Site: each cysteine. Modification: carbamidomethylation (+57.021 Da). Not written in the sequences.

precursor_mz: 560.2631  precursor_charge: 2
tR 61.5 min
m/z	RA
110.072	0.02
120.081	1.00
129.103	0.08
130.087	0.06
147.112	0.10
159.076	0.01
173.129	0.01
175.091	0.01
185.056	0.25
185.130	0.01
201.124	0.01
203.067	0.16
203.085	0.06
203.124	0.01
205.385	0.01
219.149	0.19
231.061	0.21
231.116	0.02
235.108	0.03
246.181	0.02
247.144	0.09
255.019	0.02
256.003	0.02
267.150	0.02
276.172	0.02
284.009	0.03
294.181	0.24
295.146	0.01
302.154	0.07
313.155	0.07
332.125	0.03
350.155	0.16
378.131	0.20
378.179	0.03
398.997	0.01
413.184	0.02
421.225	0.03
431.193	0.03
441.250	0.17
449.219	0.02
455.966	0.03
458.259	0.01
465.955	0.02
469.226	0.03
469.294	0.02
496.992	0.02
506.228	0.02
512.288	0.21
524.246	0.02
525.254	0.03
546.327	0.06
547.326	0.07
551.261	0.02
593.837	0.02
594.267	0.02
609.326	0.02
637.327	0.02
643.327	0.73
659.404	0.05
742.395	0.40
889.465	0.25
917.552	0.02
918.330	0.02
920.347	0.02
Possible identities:
1. DDFVMAFFK [0.99]
Chemical formula: C54H74N10O14S
Bond coverage: 7 of 8
Protein: Cilia- and flagella-associated protein 300 (CFAP300, Q9BRQ4)
Position in protein: 60-68
Stretches of unproven order: none
Ion assignments: y1 147.112, y2 294.181, y3 441.250, y4 512.288, y5 643.327, y6 742.395, y7 889.465, b2 231.061, b3 378.131, y1-H2O 129.103, y1-NH3 130.087, y2-H2O 276.172, a2 203.067, parent-H2O++ 551.261, int MA-CO 175.091, int MA 203.085, int FV-CO 219.149, int VM 231.116, int FV 247.144, int FF-CO 267.150, int FF 295.146, int VMA 302.154, int MAF 350.155, int FVMA 449.219, F immonium 120.081

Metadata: Species of origin: Homo sapiens. Cleavage enzyme: trypsin. Fragmentation was done with HCD.